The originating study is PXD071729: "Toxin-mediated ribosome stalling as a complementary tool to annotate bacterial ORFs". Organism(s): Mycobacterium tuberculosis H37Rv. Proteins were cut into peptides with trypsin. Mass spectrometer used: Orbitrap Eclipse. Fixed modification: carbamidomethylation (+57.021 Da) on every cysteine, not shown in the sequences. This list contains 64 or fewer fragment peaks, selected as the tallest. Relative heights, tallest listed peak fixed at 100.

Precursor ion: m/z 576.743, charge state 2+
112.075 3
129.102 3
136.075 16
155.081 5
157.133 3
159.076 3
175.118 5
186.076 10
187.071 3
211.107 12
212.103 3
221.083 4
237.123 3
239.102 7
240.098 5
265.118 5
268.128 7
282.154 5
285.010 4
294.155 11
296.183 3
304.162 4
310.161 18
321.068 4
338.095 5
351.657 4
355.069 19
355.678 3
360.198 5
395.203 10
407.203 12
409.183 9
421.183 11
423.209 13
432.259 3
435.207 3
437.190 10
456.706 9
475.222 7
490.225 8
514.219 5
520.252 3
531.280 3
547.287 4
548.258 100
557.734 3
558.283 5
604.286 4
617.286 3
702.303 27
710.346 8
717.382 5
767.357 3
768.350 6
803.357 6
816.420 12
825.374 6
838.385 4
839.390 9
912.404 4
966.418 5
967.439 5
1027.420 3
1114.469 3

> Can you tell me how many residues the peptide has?
10 residues long.

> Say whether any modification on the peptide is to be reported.
No, there is none to report.

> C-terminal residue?
Residue: arginine (R).

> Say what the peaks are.
m/z 175.118: y1+ +R
m/z 304.162: y2+ +E
m/z 490.225: y4+ +GE
m/z 702.303: y6+ +PD
m/z 351.657: y6++
m/z 803.357: y7+ +T
m/z 966.418: y8+ +Y
m/z 187.071: b2+ +GE
m/z 159.076: a2+
m/z 136.075: Y immonium

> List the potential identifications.
GEYTPDGEER (near certain)
Apparently also in the isolation window: QEIENSDSDYDREK [z=3] - y3+ 432.259, y4+ 547.287, y5+ 710.346, y6+ 825.374, y7+ 912.404, y9+ 1114.469